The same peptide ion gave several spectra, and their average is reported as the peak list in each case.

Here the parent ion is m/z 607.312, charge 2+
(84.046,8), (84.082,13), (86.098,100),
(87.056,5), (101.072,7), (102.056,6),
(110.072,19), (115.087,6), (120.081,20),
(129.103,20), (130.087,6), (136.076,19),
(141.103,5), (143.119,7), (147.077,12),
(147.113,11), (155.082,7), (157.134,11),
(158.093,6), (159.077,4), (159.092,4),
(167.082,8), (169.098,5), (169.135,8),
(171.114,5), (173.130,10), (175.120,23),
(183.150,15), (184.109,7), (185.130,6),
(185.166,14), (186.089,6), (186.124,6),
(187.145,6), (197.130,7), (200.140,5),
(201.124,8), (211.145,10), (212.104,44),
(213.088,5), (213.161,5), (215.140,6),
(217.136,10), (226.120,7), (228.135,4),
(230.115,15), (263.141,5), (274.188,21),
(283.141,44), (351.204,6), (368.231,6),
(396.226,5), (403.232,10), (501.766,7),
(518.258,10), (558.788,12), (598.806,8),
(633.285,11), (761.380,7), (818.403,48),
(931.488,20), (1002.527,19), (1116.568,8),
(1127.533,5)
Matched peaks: 175.120 [y1 +R] | 274.188 [y2 +V] | 403.232 [y3 +E] | 518.258 [y4 +D] | 633.285 [y5 +D] | 761.380 [y6 +K] | 818.403 [y7 +G] | 931.488 [y8 +L] | 1002.527 [y9 +A] | 501.766 [y9++] | 1116.568 [y10 +N] | 558.788 [y10++] | 212.104 [b2 +PN] | 283.141 [b3 +A] | 396.226 [b4 +L] | 158.093 [y1-NH3] | 184.109 [a2] | 368.231 [a4] | 598.806 [parent-NH3++] | 143.119 [internal LG-CO] | 157.134 [internal AL-CO] | 171.114 [internal LG] | 185.130 [internal AL] | 186.089 [internal NA] | 186.124 [internal GK] | 84.046 [E-H2O immonium] | 84.082 [K-NH3 immonium] | 86.098 [L/I immonium] | 87.056 [N immonium] | 102.056 [E immonium]
Proposed sequence: PNALGKDDEVR
Certainty: 99%
Runners-up: -
Modifications: none | Calculated mass: 1212.6099 Da | Intensity explained: 62% | Backbone bonds with an ion: 10 of 10 | Source protein: Formate acetyltransferase 1 (pflB, P09373)

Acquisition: This sample is of Escherichia coli origin. Fragmentation type: HCD.